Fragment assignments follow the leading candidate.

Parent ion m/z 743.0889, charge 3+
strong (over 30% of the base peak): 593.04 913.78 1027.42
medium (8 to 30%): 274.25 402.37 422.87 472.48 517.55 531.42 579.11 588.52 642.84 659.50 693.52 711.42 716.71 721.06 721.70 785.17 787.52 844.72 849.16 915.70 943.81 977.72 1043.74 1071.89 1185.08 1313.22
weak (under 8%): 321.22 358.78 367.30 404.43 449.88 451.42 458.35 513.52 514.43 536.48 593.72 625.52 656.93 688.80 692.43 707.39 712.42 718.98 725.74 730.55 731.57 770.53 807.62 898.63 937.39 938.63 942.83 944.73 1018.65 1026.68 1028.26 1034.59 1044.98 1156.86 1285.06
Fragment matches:
ion	m/z
y2	274.25
y3	402.37
b1	404.43
b6²⁺	472.48
y4-NH3	514.43
b2	517.55
y4	531.42
y9²⁺	579.11
b3	588.52
b8²⁺	593.04
y10²⁺	642.84
y5	659.50
b4	716.71
b10²⁺	721.06
y6-NH3	770.53
b11²⁺	785.17
y6	787.52
b5	844.72
b12²⁺	849.16
y7-NH3	898.63
b13²⁺	913.78
y7	915.70
b6	943.81
b6 iso1	944.73
b14²⁺	977.72
y8-NH3	1026.68
b15²⁺	1027.42
y8	1043.74
b7	1071.89
y9	1156.86
Possible sequences:
  (tmtpro)-VIAQQVQLQQQQEQVR - secure
PTMs: a TMTpro tag on the N-terminus | Molecular formula: C89[13C]7H164N28[15N]2O30 | Monoisotopic mass: 2226.2405 Da | Precursor error: +2.0 ppm | Explained intensity: 72% | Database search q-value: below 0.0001 | Organism: Homo sapiens | Observed mass: 2226.245 Da | Order not shown by the fragments: none

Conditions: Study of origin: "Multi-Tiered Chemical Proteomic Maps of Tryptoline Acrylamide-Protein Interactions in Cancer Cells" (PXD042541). The sample was sourced from Homo sapiens. Conditions of this sample: strain: Ramos; material: cells. For digestion, trypsin was used. Fragmentation: CID. Fragment tolerance: 0.5 m/z.